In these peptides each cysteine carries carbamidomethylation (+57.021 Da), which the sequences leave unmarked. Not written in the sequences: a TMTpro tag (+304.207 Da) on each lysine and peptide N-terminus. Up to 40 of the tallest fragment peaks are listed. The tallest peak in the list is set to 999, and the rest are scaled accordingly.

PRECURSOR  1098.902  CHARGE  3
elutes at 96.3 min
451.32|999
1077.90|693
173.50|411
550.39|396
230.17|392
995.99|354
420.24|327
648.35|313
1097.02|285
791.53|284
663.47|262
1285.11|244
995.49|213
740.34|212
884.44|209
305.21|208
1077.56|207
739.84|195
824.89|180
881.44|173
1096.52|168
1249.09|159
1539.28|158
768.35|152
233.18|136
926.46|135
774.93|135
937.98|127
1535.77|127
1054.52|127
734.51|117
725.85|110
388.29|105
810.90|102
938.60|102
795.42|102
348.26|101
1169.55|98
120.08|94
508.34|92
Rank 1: DLDFMQDM(+15.99)PEGLLLDSDTFGALVK
Probability: 90%
Molecular formula: C134[13C]14H234N28[15N]4O47S2
Calculated monoisotopic mass: 3293.6697 Da
Intensity explained: 50%
Taxon: Rattus norvegicus
Fragment assignments:
* 120.08 = immonium F
* 305.21 = intact tag
* 420.24 = b1
* 451.32 = y1
* 550.39 = y2
* 648.35 = b3
* 663.47 = y3
* 734.51 = y4
* 791.53 = y5
* 795.42 = b4
* 926.46 = b5
* 938.60 = y6
* 1054.52 = b6
* 1077.56 = parent-CH4SO 3+
* 1077.90 = parent-CH4SO 3+ M+1
* 1169.55 = b7

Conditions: Source species: Rattus norvegicus. Sample details: material: whole brain. Proteolysis was carried out with trypsin. Fragmentation: HCD; instrument: Orbitrap Fusion.